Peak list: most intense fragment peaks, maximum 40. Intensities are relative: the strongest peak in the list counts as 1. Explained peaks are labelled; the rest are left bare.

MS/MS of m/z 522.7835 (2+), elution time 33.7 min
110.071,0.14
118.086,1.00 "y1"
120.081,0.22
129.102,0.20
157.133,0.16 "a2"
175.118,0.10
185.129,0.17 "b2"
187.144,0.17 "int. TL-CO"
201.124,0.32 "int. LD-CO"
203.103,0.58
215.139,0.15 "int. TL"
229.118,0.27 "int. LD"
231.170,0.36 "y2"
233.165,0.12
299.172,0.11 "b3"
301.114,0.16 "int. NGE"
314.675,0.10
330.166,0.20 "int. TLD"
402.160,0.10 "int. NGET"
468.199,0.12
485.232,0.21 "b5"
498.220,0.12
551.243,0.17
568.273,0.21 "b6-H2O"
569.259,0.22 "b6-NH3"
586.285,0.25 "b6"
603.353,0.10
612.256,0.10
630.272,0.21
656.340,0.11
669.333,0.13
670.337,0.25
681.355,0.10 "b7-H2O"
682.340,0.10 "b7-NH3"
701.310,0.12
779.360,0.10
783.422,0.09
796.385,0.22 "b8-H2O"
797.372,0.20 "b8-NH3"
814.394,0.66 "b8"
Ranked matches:
1. LANGETLDLV, 0.99
Mods: none | Intensity explained: 63% | Cleavages seen: 6 of 9 | Source protein: Large ribosomal subunit protein uL23 (rplW, B2UMT8) | Taxon: Akkermansia muciniphila | Observed mass: 1043.552 Da

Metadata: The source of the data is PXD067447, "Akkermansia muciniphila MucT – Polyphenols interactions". Species sampled: Akkermansia muciniphila ATCC BAA-835. Digestion: trypsin. Tandem mass spectra were obtained on Orbitrap Exploris 480 by means of HCD fragmentation.